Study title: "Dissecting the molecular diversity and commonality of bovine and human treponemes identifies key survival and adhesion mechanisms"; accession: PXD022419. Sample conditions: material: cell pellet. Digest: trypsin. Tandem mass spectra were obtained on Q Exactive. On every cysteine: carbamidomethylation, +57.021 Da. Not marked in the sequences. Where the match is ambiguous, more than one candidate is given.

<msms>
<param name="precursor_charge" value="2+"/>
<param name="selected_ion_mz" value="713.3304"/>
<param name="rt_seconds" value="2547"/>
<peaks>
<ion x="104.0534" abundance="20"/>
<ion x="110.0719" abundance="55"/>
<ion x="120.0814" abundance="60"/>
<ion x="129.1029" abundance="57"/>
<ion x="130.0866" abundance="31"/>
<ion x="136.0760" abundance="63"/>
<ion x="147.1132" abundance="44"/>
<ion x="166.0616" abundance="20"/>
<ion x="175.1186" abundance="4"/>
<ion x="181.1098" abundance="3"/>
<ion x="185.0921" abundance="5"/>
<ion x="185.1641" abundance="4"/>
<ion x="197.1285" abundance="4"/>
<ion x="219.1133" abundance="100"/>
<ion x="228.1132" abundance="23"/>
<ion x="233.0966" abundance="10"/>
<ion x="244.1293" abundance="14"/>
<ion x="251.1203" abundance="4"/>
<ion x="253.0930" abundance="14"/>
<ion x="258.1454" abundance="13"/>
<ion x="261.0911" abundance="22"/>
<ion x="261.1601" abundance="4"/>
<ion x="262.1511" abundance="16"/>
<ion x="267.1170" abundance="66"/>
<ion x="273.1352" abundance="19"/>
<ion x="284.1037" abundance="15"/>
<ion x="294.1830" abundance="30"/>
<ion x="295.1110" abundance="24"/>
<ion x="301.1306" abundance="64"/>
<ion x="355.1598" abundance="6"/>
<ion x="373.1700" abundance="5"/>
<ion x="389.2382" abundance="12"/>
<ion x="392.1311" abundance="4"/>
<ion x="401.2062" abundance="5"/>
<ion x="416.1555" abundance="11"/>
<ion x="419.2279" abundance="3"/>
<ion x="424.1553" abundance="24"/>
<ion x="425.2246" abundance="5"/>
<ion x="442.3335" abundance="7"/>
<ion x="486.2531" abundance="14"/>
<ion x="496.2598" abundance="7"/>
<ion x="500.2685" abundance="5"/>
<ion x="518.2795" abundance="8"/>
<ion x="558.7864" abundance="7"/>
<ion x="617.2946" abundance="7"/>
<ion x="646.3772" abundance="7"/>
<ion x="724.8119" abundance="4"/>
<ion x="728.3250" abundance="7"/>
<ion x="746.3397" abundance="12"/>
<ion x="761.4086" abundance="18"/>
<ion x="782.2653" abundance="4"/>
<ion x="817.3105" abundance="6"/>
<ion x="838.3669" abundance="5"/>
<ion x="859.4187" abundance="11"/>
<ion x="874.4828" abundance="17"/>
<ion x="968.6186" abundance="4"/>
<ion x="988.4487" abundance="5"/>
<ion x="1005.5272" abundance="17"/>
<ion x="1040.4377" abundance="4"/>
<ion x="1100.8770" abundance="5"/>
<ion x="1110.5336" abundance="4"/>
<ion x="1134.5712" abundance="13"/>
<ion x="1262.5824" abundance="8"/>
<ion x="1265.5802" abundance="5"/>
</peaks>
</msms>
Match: YHDANDTIAMFK (prob. 99%)
PTMs: none; Elemental formula: C63H92N16O20S; Monoisotopic mass: 1424.6395 Da; Mass error: +4.8 ppm; Explained intensity: 44%; Bonds covered: 8 of 11; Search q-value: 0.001; Protein: Cell division protein DedD (FUT82_00650, A0A0B7GUI1)
Matched peaks: y1 +K at 147.1132, y2 +F at 294.1830, y3 +M at 425.2246, y4 +A at 496.2598, y11 at 1262.5824, b2 +YH at 301.1306, b3 +D at 416.1555, b7 at 817.3105, y1-H2O at 129.1029, y1-NH3 at 130.0866, a2 at 273.1352, internal-DTIA at 401.2062, M immonium at 104.0534, H immonium at 110.0719, F immonium at 120.0814, Y immonium at 136.0760